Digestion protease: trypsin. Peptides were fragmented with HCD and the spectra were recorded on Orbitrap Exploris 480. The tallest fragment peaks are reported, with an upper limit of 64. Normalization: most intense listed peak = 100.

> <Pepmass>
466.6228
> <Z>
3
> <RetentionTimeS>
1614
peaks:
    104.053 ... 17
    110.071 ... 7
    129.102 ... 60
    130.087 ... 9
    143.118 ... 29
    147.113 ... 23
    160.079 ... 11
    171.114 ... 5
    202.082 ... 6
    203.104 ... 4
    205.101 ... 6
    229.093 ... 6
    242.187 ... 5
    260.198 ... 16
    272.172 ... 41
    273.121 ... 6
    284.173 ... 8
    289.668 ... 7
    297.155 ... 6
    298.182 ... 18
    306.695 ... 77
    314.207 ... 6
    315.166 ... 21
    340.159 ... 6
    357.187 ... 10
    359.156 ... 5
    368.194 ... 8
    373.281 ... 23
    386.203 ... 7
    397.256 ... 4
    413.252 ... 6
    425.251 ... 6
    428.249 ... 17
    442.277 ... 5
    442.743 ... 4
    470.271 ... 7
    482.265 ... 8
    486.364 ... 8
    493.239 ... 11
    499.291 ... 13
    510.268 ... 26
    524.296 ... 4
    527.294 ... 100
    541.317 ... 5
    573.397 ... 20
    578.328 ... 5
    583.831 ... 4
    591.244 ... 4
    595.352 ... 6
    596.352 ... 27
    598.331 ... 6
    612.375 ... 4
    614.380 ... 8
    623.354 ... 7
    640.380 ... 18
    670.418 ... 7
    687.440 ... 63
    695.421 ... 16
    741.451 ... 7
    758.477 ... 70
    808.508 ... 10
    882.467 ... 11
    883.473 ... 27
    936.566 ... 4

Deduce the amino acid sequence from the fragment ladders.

Precursor (3+) at m/z 466.6228: neutral mass 1396.847 Da.

Starting from water plus a proton (19.018), the y series reads from the C-terminus:
y1 147.113: +128.095 = K
y2 260.198: +113.085 = L/I
y3 373.281: +113.083 = L/I
y4 486.364: +113.083 = L/I
y5 573.397: +87.033 = S
y6 687.440: +114.043 = N
y7 758.477: +71.037 = A
Remaining mass between the last y ion and MH+: 639.38 = a gap, left open

b ladder, starting at 1.007 for a proton, read from the N-terminus:
b2 171.114: +170.107 = maybe A + V, or G + L/I; order not shown
b4 413.252: +242.138 = maybe E + L/I, or K + N; order not shown
b5 527.294: +114.042 = N
b6 640.380: +113.086 = L/I

That gives {170.107}{242.138}NLANSLLLK; these steps do not settle the rest. I and L are not distinguished.

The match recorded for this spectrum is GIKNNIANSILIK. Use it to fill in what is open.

170.107 = GI (calculated 170.106)
242.138 = KN (calculated 242.138)
The peptide's calculated mass is 1396.840 Da.

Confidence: high
Assigned peaks:
ion	m/z
y1-H2O	129.102
y1-NH3	130.087
a2	143.118
y1	147.113
b2	171.114
int NS	202.082
int NN	229.093
y2-H2O	242.187
y2	260.198
int ANS	273.121
int NSI-H2O	297.155
int SIL	314.207
int NSI	315.166
int KNN	357.187
y3	373.281
int IANS	386.203
b4	413.252
int NSIL	428.249
int IKNN	470.271
y4	486.364
b5-NH3	510.268
b5	527.294
y10-H2O^2	541.317
y5	573.397
y11^2	614.380
b6-NH3	623.354
b6	640.380
y6-NH3	670.418
y6	687.440
y7-NH3	741.451
y7	758.477
Probably co-isolated: MTTEQLVAQIHK/3 at m/z 466.92, with y2 284.173, y3 397.256, b5 591.244, y5 596.352, y6 695.421, y7 808.508, y8 936.566